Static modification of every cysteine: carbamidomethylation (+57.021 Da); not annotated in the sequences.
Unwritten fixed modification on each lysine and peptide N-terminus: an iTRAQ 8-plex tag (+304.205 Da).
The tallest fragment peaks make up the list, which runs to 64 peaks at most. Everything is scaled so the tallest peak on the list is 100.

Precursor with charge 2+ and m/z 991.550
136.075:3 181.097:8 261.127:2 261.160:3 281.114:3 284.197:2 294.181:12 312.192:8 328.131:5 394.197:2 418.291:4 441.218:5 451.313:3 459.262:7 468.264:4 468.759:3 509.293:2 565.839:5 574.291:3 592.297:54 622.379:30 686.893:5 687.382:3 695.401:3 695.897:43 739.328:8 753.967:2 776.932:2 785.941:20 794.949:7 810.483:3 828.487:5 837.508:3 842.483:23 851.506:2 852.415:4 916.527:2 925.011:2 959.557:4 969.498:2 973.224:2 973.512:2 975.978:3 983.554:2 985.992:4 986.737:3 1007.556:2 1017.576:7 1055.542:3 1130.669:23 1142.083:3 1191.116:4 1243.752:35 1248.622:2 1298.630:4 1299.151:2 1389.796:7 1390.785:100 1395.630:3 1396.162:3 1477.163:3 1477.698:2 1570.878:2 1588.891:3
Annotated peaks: y2 at 281.114 | y3 at 394.197 | y5 at 592.297 | y6 at 739.328 | y7 at 852.415 | b1 at 418.291 | b6 at 916.527 | b7 at 1017.576 | b8 at 1130.669 | b9 at 1243.752 | b10 at 1390.785 | b12 at 1588.891 | y5-H2O at 574.291 | b12-H2O at 1570.878 | LM(ox) internal at 261.127 | IF internal at 261.160 | PTI-H2O internal at 294.181 | PTI internal at 312.192 | PTIF internal at 459.262
Possible identities:
#1 LVLDGNTILM(ox)PTIFD | high, 99%
PTMs: oxidation on M10; Calculated monoisotopic mass: 1981.0749 Da; Share of listed intensity explained: 53%; Cleavages seen: 8 of 14; Source protein: Acetyl-coa carboxylase (ACC1, B7G7S4); Residues whose order the peaks leave open: V2-N6, P11-T12, F14-D15

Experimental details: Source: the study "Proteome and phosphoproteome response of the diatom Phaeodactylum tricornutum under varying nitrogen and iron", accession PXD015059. The sample analysed here came from Phaeodactylum tricornutum. Recorded for this sample: material: cells. For digestion, trypsin was used. Instrument used: LTQ Orbitrap Velos.